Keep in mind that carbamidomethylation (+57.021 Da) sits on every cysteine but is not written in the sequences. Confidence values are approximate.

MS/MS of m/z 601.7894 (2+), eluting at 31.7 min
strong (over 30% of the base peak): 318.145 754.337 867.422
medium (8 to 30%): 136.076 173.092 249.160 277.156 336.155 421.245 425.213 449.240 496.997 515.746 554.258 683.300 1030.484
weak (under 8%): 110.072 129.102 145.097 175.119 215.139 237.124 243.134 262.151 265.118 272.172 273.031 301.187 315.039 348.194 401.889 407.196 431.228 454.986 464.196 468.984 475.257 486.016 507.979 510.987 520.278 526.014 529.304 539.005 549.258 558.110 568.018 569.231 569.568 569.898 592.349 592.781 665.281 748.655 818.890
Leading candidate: ATYIAEEYSR (almost certain)
Molecular formula: C53H79N13O19; Theoretical neutral mass: 1201.5615 Da; Error: +2.3 ppm; Bond coverage: 8 of 9; Observed mass: 1201.564 Da
Peaks accounted for: y1 (175.119), y2 (262.151), y3 (425.213), y4 (554.258), y5 (683.300), y6 (754.337), y7 (867.422), y8 (1030.484), y8(2+) (515.746), b2 (173.092), b3 (336.155), b4 (449.240), b5 (520.278), b3-H2O (318.145), b4-H2O (431.228), a2 (145.097), a4 (421.245), parent-H2O(2+) (592.781), int. TY-CO (237.124), int. YI-CO (249.160), int. TY (265.118), int. YI (277.156), int. YIA (348.194), immonium Y (136.076)

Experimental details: The sample was sourced from Homo sapiens. MS2 fragmentation method: HCD.